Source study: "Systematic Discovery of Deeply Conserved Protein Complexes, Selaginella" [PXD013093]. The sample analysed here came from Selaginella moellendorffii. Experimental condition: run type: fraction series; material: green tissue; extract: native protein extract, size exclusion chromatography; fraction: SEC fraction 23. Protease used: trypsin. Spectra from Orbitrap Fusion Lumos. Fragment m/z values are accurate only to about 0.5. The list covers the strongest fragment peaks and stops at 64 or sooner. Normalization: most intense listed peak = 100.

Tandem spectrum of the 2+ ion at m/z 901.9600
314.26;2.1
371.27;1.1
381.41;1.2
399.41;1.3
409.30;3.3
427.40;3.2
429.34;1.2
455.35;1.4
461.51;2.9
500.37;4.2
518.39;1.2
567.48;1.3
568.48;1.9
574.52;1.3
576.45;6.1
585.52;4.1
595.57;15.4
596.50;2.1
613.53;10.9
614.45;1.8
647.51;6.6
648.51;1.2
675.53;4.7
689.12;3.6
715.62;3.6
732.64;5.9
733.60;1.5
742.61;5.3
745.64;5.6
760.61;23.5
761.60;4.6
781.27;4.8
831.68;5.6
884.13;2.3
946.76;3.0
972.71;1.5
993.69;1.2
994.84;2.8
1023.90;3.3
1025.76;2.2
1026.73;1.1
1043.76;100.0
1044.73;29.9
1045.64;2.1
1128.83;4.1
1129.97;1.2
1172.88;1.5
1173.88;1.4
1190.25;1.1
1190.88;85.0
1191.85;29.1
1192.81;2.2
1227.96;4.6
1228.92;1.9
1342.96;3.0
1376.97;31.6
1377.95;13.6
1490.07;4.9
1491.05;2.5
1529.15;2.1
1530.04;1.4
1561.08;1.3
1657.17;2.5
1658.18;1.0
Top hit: EIALWFPDGVVDWQK
How sure: 99%
Modified residues: none | Formula: C87H123N19O23 | Theoretical neutral mass: 1801.9039 Da | Observed mass: 1801.905 Da | Residues whose order the peaks leave open: E1-I2, G9-V10, Q14-K15
Assigned peaks: 461.51 [y3], 576.45 [y4], 675.53 [y5], 831.68 [y7], 946.76 [y8], 1043.76 [y9], 1190.88 [y10], 1376.97 [y11], 689.12 [y11 2+], 1490.07 [y12], 745.64 [y12 2+], 781.27 [y13 2+], 314.26 [b3], 427.40 [b4], 613.53 [b5], 760.61 [b6], 972.71 [b8], 1128.83 [b10], 1227.96 [b11], 1342.96 [b12], 1529.15 [b13], 1025.76 [y9-H2O], 595.57 [b5-H2O], 742.61 [b6-H2O], 585.52 [a5], 732.64 [a6], 596.50 [b5-H2O isotope], 614.45 [b5 isotope], 761.60 [b6 isotope], 1044.73 [y9 isotope], 1129.97 [b10 isotope], 1191.85 [y10 isotope], 1228.92 [b11 isotope], 1377.95 [y11 isotope], 1491.05 [y12 isotope], 1530.04 [b13 isotope]